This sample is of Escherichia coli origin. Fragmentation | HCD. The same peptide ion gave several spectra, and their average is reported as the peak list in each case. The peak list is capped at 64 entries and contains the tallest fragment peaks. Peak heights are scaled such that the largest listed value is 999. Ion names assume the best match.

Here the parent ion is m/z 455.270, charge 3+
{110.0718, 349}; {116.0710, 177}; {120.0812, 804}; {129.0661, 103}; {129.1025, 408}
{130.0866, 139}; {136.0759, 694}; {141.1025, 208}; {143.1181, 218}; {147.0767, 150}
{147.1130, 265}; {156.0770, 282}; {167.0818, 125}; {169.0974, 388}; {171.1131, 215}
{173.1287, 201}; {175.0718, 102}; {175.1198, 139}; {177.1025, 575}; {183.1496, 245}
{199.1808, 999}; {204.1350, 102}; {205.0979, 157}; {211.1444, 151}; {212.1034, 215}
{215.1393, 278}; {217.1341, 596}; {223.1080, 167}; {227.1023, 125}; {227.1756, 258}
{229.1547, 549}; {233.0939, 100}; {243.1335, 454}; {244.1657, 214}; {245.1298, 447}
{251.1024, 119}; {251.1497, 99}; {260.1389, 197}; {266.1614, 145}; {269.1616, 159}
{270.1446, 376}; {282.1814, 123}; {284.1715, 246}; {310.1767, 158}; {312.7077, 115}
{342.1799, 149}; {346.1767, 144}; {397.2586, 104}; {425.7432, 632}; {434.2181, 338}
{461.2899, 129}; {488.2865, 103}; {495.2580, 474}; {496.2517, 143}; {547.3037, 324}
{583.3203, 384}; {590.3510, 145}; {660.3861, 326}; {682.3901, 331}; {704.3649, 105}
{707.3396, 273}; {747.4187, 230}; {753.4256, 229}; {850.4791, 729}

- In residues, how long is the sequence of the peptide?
  Residue count: 13.

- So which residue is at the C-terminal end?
  Residue: lysine (K).

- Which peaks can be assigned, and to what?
  147.1130  y(1)
284.1715  y(2)
397.2586  y(3)
583.3203  y(5)
753.4256  y(7)
850.4791  y(8)
425.7432  y(8) 2+
227.1756  b(2)
129.1025  y(1)-H2O
130.0866  y(1)-NH3
266.1614  y(2)-H2O
199.1808  a(2)
282.1814  int LPA
110.0718  H immonium

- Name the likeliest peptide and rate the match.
  LLSSLPAVGEIHK, probability 99%

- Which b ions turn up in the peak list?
  b2.